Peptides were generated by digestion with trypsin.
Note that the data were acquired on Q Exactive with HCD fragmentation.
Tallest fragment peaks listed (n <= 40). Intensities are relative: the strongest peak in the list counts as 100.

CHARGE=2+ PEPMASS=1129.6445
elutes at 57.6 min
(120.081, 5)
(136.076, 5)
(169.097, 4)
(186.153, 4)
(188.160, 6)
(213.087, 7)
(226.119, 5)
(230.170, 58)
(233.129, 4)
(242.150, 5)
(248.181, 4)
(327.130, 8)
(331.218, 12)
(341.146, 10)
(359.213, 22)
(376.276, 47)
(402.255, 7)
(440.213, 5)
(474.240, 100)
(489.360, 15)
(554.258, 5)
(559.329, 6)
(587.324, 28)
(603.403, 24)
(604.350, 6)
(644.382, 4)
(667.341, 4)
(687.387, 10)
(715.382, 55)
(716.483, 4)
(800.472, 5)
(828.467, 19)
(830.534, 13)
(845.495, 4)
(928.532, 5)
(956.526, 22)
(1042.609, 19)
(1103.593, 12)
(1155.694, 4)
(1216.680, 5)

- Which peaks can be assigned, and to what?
  376.276 -> y1 | 489.360 -> y2 | 603.403 -> y3 | 716.483 -> y4 | 830.534 -> y5 | 1042.609 -> y7 | 1155.694 -> y8 | 359.213 -> b1 | 474.240 -> b2 | 587.324 -> b3 | 715.382 -> b4 | 828.467 -> b5 | 956.526 -> b6 | 1103.593 -> b7 | 1216.680 -> b8 | 928.532 -> y6-17 | 331.218 -> a1 | 559.329 -> a3 | 687.387 -> a4 | 800.472 -> a5 | 213.087 -> int(PD) | 242.150 -> int(IQ) | 327.130 -> int(PDN) | 440.213 -> int(LPDN) | 554.258 -> int(PDNIN) | 667.341 -> int(PDNINI) | 120.081 -> F immonium | 230.170 -> tag ion

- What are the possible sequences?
  [TMT6plex]-EDIQIQFLPDNINIK[TMT6plex] (0.99)

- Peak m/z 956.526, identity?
  That peak, m/z 956.526, is b6: the first 6 residues (EDIQIQ), charge 1+.

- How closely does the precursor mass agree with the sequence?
  m/z (calc) = 1129.6435; error = +0.9 ppm.

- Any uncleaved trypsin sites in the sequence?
  Zero missed sites.

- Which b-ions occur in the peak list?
  b1, b2, b3, b4, b5, b6, b7 and b8.